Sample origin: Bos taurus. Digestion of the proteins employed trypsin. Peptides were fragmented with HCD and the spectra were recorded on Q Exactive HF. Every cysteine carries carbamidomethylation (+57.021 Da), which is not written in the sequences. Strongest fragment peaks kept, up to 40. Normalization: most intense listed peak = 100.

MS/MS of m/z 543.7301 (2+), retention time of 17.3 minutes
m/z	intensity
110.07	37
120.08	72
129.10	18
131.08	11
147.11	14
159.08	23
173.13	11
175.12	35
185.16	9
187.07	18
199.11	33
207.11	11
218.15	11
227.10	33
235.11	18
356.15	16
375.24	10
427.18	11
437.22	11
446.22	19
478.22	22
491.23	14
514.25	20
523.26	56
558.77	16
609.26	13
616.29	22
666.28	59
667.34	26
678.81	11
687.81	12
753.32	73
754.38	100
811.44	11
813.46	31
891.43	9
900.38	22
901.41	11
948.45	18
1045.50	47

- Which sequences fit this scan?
  ADFSGMSSER (prob. 99%)

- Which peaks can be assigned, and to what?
  175.12 = y1 | 478.22 = y4 | 609.26 = y5 | 666.28 = y6 | 753.32 = y7 | 900.38 = y8 | 187.07 = b2 | 159.08 = a2 | 120.08 = F immonium
Probable second peptide in the scan: ASPEEAPGHSYESLR/3 at m/z 543.92, with 375.24 = y3 | 667.34 = y5 | 754.38 = y6 | 948.45 = y8 | 1045.50 = y9